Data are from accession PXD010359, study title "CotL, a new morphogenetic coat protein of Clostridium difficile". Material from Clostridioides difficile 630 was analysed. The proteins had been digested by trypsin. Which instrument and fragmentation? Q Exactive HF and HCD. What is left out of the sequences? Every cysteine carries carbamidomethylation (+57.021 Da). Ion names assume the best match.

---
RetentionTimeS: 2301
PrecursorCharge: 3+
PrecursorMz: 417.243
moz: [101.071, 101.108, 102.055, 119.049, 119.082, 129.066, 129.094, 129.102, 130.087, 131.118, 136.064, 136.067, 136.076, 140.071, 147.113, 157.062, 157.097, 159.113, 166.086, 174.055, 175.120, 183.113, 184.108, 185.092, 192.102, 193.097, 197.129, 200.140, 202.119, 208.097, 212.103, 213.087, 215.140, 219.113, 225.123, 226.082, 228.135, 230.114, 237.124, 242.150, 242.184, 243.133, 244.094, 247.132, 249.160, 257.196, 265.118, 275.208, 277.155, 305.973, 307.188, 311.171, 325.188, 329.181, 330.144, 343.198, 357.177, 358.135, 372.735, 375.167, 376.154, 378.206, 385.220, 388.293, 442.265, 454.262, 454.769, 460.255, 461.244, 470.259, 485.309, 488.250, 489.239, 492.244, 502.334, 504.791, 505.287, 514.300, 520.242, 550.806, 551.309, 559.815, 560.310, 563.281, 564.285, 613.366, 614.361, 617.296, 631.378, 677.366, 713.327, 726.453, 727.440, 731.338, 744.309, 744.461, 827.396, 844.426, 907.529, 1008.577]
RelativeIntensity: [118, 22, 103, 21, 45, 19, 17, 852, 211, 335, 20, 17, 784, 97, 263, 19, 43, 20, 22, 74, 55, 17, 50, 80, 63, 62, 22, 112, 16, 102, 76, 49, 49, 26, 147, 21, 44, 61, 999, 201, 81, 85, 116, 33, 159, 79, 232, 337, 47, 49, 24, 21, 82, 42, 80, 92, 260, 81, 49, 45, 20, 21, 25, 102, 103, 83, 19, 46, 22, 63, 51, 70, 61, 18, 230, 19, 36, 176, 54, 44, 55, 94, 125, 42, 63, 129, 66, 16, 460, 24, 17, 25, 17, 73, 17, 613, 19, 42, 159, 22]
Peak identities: {"y1": 147.11, "y2": 275.21, "y3": 388.29, "y4": 502.33, "y5": 631.38, "y6": 744.46, "y6(2+)": 372.74, "y7": 907.53, "y7(2+)": 454.26, "y8": 1008.58, "y8(2+)": 504.79, "b2": 242.15, "b3": 343.20, "y1-H2O": 129.10, "y1-NH3": 130.09, "y2-H2O": 257.20, "y4-NH3": 485.31, "y5-H2O": 613.37, "y5-H2O(2+)": 307.19, "y6-H2O": 726.45, "y6-NH3": 727.44, "y9-H2O(2+)": 559.82, "y9-NH3(2+)": 560.31, "b2-NH3": 225.12, "b3-H2O": 325.19, "b4-H2O": 488.25, "b4-NH3": 489.24, "b7-H2O": 844.43, "int. NI-CO": 200.14, "int. QT-CO": 202.12, "int. QT-H2O": 212.10, "int. LE-CO": 215.14, "int. EN-H2O": 226.08, "int. NI": 228.14, "int. QT": 230.11, "int. TY-CO": 237.12, "int. IK": 242.18, "int. LE": 243.13, "int. EN": 244.09, "int. YL-CO": 249.16, "int. TY": 265.12, "int. YL": 277.16, "int. LEN": 357.18, "int. LENI": 470.26, "int. YLEN": 520.24, "Q immonium": 101.07, "K immonium": 101.11, "E immonium": 102.06, "Y immonium": 136.08}
Best match: IQTYLENIKK
Reliability: 0.99
Modifications: none
Backbone bonds with an ion: 8 of 9
Measured neutral mass: 1248.707 Da